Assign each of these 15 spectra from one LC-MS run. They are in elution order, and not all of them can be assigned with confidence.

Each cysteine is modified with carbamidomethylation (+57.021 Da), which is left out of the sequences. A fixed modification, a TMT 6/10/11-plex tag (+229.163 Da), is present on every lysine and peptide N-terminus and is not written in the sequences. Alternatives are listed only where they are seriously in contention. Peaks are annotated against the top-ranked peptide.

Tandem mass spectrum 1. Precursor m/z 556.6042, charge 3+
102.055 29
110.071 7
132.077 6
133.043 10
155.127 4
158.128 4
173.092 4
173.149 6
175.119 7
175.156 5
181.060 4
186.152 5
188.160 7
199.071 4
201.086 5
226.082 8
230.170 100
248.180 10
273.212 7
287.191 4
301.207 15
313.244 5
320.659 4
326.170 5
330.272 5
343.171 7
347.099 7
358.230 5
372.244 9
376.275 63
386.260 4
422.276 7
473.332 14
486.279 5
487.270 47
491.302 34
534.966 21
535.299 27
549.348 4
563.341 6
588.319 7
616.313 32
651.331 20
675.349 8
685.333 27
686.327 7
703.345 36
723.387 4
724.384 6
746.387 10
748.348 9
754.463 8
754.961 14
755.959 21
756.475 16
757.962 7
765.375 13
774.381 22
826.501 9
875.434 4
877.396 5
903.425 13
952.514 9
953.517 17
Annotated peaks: y1+ (376.275), y2+ (491.302), y3+ (651.331), y3++ (326.170), y4+ (765.375), b1+ (301.207), b2+ (372.244), b3+ (487.270), b4+ (616.313), b5+ (703.345), b6+ (774.381), b7+ (903.425), y4-NH3+ (748.348), y5-NH3+ (877.396), b5-H2O+ (685.333), a1+ (273.212), a4+ (588.319), a5+ (675.349), a6+ (746.387), a7+ (875.434), int AE-CO (173.092), int AE (201.086), imm(E) (102.055), imm(C(cam)) (133.043), intact tag (230.170)
Candidate: AADESAENCDK, 99%
Precursor error: +2.0 ppm
Observed mass: 1666.791 Da

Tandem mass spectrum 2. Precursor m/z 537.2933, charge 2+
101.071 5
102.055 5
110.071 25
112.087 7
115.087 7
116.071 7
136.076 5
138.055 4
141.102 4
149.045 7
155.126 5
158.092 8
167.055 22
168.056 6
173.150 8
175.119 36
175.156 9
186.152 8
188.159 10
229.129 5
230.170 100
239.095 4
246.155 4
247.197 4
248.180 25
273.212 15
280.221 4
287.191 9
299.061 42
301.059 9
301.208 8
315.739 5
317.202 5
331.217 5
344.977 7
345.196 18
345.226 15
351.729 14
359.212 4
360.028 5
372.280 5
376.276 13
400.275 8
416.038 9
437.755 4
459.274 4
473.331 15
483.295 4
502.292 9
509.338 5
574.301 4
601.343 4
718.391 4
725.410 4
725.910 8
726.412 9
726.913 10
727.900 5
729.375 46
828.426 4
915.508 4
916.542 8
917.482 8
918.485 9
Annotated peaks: y1+ (175.119), y2+ (246.155), y3+ (345.226), b1+ (345.196), b6+ (828.426), y1-NH3+ (158.092), y2-NH3+ (229.129), a1+ (317.202), imm(R-NH3) (112.087), intact tag (230.170)
Candidate: DPATDVAR, 95%
Precursor error: +0.4 ppm
Observed mass: 1072.572 Da

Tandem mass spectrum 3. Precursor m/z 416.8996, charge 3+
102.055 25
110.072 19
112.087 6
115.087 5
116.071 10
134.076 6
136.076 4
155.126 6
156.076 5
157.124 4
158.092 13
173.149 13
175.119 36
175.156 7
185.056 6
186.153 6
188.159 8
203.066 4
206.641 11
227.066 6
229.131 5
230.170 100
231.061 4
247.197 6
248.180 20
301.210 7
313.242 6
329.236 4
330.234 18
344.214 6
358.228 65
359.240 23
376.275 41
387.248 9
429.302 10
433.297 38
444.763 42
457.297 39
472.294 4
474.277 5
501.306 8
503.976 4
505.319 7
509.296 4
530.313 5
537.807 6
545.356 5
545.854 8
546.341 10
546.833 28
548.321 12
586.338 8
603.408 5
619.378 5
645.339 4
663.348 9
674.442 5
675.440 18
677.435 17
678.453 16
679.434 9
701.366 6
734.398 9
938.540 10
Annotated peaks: y1+ (376.275), y2+ (433.297), y3+ (548.321), y4+ (663.348), b1+ (358.228), b2+ (457.297), b3+ (586.338), b4+ (701.366), y3-H2O+ (530.313), y4-H2O+ (645.339), a1+ (330.234), a2+ (429.302), imm(E) (102.055), intact tag (230.170)
Candidate: QVEDDGK, 99%
Precursor error: +0.5 ppm
Observed mass: 1247.677 Da

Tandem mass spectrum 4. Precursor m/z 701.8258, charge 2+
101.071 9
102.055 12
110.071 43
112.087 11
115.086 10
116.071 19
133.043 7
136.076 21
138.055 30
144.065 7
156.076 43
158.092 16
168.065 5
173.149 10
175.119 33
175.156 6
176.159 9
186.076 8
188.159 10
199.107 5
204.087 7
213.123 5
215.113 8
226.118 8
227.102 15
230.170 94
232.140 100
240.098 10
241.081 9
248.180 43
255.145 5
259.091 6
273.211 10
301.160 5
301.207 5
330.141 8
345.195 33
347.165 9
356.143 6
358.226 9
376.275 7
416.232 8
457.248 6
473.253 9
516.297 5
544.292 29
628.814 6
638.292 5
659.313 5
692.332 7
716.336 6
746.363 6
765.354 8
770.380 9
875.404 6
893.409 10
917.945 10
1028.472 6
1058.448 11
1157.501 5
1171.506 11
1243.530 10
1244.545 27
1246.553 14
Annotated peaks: y1+ (175.119), y2+ (232.140), y3+ (347.165), y5+ (638.292), y8+ (1058.448), b1+ (345.195), b2+ (473.253), b4+ (765.354), b5+ (893.409), b7+ (1171.506), y1-NH3+ (158.092), y2-NH3+ (215.113), y3-NH3+ (330.141), b5-H2O+ (875.404), imm(Q) (101.071), imm(E) (102.055), imm(R-NH3) (112.087), imm(Y) (136.076), intact tag (230.170)
Candidate: N(deam)QYEQYN(deam)GR, 99%
Precursor error: +0.5 ppm
Observed mass: 1401.637 Da

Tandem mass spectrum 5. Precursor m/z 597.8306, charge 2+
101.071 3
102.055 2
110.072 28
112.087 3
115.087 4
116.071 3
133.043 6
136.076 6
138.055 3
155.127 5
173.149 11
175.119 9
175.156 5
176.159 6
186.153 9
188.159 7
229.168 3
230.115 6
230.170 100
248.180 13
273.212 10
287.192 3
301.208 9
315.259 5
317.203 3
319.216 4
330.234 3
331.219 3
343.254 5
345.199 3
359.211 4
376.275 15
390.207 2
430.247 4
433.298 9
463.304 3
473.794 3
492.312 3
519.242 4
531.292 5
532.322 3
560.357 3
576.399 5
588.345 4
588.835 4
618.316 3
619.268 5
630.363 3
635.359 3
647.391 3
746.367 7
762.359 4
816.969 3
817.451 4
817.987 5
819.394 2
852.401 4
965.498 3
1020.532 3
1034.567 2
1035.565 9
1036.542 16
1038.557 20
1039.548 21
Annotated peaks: y1+ (376.275), y2+ (433.298), y4+ (635.359), y6+ (852.401), b1+ (343.254), b5+ (762.359), b6+ (819.394), y3-NH3+ (531.292), a1+ (315.259), parent-H2O++ (588.835), imm(C(cam)) (133.043), intact tag (230.170)
Candidate: ICGSDGK, 50%
Observed mass: 1193.647 Da

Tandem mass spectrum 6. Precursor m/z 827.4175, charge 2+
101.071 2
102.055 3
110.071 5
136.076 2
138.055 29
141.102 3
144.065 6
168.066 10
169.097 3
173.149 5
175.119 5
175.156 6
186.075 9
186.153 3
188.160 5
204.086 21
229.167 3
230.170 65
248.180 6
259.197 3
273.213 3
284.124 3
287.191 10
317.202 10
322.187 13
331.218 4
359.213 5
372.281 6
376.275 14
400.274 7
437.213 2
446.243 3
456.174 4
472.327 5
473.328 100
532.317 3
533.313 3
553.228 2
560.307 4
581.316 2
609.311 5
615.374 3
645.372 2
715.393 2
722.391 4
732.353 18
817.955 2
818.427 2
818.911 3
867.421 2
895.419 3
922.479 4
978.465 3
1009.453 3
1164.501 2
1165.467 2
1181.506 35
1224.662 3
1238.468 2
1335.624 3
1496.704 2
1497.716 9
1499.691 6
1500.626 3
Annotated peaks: y1+ (376.275), y2+ (473.328), y4+ (645.372), y6+ (922.479), b1+ (287.191), b2+ (400.274), b3+ (560.307), b5+ (732.353), b6+ (895.419), b7+ (1009.453), b9+ (1181.506), a1+ (259.197), a2+ (372.281), a3+ (532.317), a6+ (867.421), parent-NH3++ (818.911), imm(Y) (136.076), intact tag (230.170)
Candidate: GLCGDYNGDPK, 99%
Precursor error: -1.8 ppm
Observed mass: 1652.820 Da

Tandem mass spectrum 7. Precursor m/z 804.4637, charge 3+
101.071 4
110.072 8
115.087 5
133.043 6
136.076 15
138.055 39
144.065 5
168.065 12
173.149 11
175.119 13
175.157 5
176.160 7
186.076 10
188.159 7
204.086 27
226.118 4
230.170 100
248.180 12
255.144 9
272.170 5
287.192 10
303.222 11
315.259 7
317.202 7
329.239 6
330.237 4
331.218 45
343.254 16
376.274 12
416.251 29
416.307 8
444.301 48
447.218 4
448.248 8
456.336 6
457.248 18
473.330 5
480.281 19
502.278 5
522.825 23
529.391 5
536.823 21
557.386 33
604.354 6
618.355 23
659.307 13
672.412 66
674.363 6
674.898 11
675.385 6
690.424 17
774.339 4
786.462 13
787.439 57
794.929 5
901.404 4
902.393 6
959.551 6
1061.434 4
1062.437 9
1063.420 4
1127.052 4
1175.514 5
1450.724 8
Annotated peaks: y1+ (376.274), y2+ (473.330), y5+ (787.439), b1+ (343.254), b2+ (444.301), b3+ (557.386), a1+ (315.259), a2+ (416.307), a3+ (529.391), imm(Q) (101.071), imm(H) (110.072), intact tag (230.170)
Candidate: LTLASHQKM(ox)HENAPK via the M+3 peak, 30%
Observed mass: 2410.369 Da (M+3 peak)

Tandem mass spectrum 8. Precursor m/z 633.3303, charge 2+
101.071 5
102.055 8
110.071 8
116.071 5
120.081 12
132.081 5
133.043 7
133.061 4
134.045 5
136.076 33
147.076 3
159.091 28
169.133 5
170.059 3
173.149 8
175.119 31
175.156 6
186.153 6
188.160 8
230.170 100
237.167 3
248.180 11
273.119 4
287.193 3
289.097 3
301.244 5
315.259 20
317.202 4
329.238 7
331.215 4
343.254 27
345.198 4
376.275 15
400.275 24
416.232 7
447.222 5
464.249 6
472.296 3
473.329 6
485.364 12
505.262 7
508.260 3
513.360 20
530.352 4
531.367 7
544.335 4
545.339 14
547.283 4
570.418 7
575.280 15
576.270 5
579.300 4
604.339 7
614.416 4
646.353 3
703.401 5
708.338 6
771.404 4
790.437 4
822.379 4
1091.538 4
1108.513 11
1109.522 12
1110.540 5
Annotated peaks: y1+ (175.119), b1+ (317.202), b3+ (505.262), b5+ (703.401), b6+ (790.437), b8+ (1091.538), y2-NH3+ (273.119), imm(W) (159.091), intact tag (230.170)
Candidate: SGMVVSWDR, 85%
Precursor error: +1.9 ppm
Observed mass: 1264.646 Da

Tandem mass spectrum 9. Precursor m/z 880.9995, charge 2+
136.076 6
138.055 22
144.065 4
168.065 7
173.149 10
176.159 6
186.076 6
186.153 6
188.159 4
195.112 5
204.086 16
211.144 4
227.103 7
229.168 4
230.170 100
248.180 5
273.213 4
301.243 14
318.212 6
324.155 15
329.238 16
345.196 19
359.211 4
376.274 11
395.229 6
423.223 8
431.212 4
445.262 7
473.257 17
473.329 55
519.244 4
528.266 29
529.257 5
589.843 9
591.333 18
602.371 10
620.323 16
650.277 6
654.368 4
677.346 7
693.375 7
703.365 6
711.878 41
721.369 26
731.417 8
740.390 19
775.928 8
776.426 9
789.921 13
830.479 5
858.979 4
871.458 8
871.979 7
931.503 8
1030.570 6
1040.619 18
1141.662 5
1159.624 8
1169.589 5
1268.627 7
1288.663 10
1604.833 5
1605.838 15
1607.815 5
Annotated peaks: y1+ (376.274), y2+ (473.329), y3+ (602.371), y4+ (731.417), y5+ (830.479), y7+ (1040.619), y8+ (1141.662), b1+ (345.196), b2+ (473.257), b3+ (620.323), b4+ (721.369), b6+ (931.503), b7+ (1030.570), b8+ (1159.624), b9+ (1288.663), b4-H2O+ (703.365), a2+ (445.262), a4+ (693.375), parent-H2O++ (871.979), intact tag (230.170)
Candidate: DQFTPLVEEPK, 99%
Precursor error: +4.7 ppm
Observed mass: 1759.984 Da

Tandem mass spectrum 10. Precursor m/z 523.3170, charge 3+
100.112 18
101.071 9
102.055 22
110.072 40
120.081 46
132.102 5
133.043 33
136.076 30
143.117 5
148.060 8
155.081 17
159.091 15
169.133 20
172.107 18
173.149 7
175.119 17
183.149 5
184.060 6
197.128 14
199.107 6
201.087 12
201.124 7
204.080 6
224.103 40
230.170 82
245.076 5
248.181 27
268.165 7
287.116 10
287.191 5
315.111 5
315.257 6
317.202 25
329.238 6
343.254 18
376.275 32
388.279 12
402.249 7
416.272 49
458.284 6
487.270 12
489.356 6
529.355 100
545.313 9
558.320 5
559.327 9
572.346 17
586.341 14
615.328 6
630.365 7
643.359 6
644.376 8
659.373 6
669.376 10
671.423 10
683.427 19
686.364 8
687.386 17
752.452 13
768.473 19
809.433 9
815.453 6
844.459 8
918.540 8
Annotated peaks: y1+ (175.119), y4+ (402.249), y6+ (572.346), y7+ (671.423), y8+ (768.473), b1+ (287.191), b3+ (487.270), b4+ (586.341), b5+ (687.386), b5-H2O+ (669.376), imm(E) (102.055), intact tag (230.170)
Candidate: GEAVTLPVAVGAVR, 90%
Precursor error: -0.3 ppm
Observed mass: 1566.929 Da

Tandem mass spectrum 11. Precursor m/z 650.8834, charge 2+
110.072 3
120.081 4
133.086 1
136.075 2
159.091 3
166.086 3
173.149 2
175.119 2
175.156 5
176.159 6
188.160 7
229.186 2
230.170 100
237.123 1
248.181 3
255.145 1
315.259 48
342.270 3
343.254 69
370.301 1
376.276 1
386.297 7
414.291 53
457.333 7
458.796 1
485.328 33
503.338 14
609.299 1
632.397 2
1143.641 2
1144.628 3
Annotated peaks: none
Candidate: unassigned
Observed mass: 1299.752 Da

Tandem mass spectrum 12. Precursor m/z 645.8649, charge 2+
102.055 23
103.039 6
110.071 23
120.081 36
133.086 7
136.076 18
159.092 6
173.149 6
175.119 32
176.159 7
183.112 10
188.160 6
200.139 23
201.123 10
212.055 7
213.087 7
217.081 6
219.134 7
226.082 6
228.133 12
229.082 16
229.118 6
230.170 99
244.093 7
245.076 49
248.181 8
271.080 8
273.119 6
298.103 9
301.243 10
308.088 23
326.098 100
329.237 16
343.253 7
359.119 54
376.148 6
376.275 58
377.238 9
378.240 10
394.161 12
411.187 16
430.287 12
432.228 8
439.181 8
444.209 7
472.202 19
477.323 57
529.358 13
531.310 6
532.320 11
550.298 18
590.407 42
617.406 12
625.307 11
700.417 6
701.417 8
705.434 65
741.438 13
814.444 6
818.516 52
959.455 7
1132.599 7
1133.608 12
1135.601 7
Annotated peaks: y1+ (175.119), y4+ (550.298), b1+ (329.237), b2+ (430.287), b3+ (529.358), b5+ (741.438), y2-NH3+ (273.119), a1+ (301.243), imm(F) (120.081), intact tag (230.170)
Candidate: VTVPDFLDR, 65%
Observed mass: 1289.715 Da

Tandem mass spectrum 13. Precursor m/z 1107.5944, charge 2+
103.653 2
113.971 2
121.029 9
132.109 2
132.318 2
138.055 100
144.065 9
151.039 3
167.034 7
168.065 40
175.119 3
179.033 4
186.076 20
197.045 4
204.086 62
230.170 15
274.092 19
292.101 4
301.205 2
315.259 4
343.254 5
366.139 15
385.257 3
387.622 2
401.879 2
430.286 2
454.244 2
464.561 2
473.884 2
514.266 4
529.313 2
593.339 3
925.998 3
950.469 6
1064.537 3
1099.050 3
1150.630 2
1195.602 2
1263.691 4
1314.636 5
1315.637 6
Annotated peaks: y1+ (175.119), y3+ (385.257), y10+ (1150.630), y11+ (1263.691), b1+ (343.254), b2+ (430.286), b3+ (593.339), b6+ (950.469), a1+ (315.259), intact tag (230.170)
Candidate: LSYQNDLPFGTYTVPIR via the M+1 peak, 80%
Observed mass: 2213.174 Da (M+1 peak)

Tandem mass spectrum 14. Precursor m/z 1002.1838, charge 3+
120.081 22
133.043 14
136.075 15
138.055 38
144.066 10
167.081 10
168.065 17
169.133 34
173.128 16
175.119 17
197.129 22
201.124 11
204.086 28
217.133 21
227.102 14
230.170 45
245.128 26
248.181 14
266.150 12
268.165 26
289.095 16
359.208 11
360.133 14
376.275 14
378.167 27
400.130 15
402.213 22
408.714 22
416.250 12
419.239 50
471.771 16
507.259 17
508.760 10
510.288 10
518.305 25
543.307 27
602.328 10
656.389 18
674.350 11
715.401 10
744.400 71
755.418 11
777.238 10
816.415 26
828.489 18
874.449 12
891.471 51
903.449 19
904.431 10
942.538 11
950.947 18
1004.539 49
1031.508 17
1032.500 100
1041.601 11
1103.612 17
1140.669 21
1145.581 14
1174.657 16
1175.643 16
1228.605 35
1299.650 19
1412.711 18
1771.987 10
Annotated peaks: y1+ (175.119), y3+ (419.239), y4+ (518.305), y6+ (744.400), y7+ (891.471), y8+ (1004.539), y9+ (1103.612), y10+ (1174.657), b4+ (543.307), b5+ (656.389), b6+ (816.415), b7+ (903.449), b8+ (1032.500), b10+ (1228.605), b11+ (1299.650), b12+ (1412.711), y3-NH3+ (402.213), y7-NH3+ (874.449), int PV-CO (169.133), int PV (197.129), int FP-CO (217.133), int EP (227.102), int FP (245.128), int PVA (268.165), int CQ (289.095), int CQA (360.133), int PVAIE (510.288), imm(F) (120.081), imm(C(cam)) (133.043), intact tag (230.170)
Candidate: AGGQLCSEPVAIECQAVLFPEVPFR via the M+1 peak, 99%
Observed mass: 3003.530 Da (M+1 peak)

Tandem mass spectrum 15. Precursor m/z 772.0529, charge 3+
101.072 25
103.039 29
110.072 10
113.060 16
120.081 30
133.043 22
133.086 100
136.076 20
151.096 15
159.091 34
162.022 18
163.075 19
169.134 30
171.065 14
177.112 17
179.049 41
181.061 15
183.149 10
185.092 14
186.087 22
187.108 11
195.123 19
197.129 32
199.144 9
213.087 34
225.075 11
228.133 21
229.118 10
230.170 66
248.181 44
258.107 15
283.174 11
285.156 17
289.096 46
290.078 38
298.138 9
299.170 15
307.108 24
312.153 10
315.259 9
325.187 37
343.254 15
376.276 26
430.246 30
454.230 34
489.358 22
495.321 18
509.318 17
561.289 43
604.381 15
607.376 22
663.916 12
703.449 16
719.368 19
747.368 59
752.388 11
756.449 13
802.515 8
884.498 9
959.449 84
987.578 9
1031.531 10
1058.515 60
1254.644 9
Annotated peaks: y1+ (179.049), y2+ (307.108), b2+ (430.246), b3+ (561.289), b4+ (747.368), b6+ (959.449), b7+ (1058.515), b9+ (1254.644), y2-H2O+ (289.096), y2-NH3+ (290.078), int GQV (285.156), int LGQ (299.170), int PDV (312.153), int PVQ (325.187), int PVQE (454.230), imm(Q) (101.072), imm(C(cam)) (133.043), imm(W) (159.091), intact tag (230.170)
Candidate: AEMWPDVPVQELGQVVQC, 90%
Precursor error: +1.4 ppm
Observed mass: 2313.137 Da

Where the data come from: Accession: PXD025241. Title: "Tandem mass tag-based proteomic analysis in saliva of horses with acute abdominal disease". Biological source: Equus caballus. The study asks how the salivary proteome of horses changes with acute abdominal disease, to find possible biomarkers. Saliva from diseased horses and healthy horses was labelled with TMT 6-plex and run in multiplexed sets, each containing a pooled internal standard. Saliva collected by Salivette; acetone precipitation, DTT reduction, iodoacetamide alkylation, trypsin digestion, TMT 6-plex labelling with pooled internal standard; nano-LC (UltiMate 3000 RSLCnano) with Q Exactive Plus MS/MS. Conditions of this sample: material: saliva; mixed conditions: acute abdominal disease and healthy horses with pooled internal standard. Digestion of the proteins employed trypsin. Data were collected on Q Exactive Plus.